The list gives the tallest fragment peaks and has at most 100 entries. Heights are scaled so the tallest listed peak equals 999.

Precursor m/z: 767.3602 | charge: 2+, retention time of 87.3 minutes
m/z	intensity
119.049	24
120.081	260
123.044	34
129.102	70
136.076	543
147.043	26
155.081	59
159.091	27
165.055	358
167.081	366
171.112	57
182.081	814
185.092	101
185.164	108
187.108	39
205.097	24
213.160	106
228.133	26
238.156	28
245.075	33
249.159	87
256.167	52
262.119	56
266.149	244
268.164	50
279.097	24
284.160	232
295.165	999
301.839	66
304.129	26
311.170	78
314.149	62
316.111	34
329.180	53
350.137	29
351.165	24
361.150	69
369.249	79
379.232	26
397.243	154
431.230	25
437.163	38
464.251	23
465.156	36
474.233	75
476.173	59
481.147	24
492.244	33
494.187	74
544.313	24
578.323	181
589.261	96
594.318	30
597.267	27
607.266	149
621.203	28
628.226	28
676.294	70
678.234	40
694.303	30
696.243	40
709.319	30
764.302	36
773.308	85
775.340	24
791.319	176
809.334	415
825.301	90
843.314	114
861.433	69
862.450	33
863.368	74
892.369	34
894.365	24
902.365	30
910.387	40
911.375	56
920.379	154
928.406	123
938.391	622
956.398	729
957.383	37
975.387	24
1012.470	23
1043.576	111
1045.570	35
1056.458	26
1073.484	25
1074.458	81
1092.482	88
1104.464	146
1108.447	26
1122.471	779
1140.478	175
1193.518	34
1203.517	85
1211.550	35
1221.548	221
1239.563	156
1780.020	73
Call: LGGTYDSDFPSVLY - firm
Elemental formula: C71H100N14O24 | Monoisotopic mass: 1532.7035 Da | Share of listed intensity explained: 71% | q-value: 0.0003 | Species: Sordaria macrospora | Termini: one end was not made by the enzyme | Order not shown by the fragments: L1-G2, P10-S11
Peak assignments: imm(F) 120.081, imm(Y) 136.076, internal PS-H2O 167.081, b2 171.112, y1 182.081, internal PS 185.092, internal VL-CO 185.164, internal SV 187.108, internal VL 213.160, b3 228.133, internal PSV-H2O 266.149, internal YD 279.097, internal PSV 284.160, y2 295.165, b4-H2O 311.170, b4 329.180, internal SDF 350.137, internal PSVL 397.243, internal FPSV 431.230, internal GTYD 437.163, a5 464.251, b5-H2O 474.233, b5 492.244, y5 578.323, b6-H2O 589.261, b6 607.266, b7-H2O 676.294, b7 694.303, b8-H2O 791.319, b8 809.334, a9 928.406, b9-H2O 938.391, b9 956.398, b11-H2O 1122.471, b11 1140.478, a12 1211.550, b12-H2O 1221.548, b12 1239.563

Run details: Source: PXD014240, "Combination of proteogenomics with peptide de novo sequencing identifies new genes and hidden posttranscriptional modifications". Derived from Sordaria macrospora. Sample conditions: strain: R19027 (wild type); genotype: wild type; genome: PRJNA391581; material: mycelium; time: 7 days; medium: BMM liquid medium; method: trypsin digestion, pH 8. The digestion used trypsin.